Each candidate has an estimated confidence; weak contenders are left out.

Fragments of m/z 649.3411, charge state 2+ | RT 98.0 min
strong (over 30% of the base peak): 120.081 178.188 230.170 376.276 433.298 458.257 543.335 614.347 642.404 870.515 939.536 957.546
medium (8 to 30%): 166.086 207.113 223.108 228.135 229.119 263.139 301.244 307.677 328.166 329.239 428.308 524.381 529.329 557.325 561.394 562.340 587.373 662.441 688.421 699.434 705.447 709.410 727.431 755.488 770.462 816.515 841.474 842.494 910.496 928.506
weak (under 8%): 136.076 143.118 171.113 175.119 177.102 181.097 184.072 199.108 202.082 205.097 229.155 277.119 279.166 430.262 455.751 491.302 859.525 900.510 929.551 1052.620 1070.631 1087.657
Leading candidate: [TMT6plex]-GGNVGINSFGF
Assignment confidence: 0.99
Modified residues: a TMT 6/10/11-plex tag on the N-terminus | Precursor mass error: +0.9 ppm | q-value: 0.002 | From protein: Fatty acid synthase (FASN, P49327) | Residues: 385-395 | Taxon: Homo sapiens | Precursor neutral mass: 1296.668 Da
Ion assignments: y1 at 166.09; y2 at 223.11; b3 at 458.26; b4 at 557.33; b5 at 614.35; b6 at 727.43; b7 at 841.47; b8 at 928.51; y2-H2O at 205.10; b8-H2O at 910.50; a3 at 430.26; a4 at 529.33; a6 at 699.43; a8 at 900.51; Imm-F at 120.08; tag ion at 230.17

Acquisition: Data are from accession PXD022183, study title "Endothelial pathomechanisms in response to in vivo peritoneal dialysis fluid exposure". Species: Homo sapiens. The protease used was trypsin. Mass spectrometer Q Exactive, fragmentation HCD.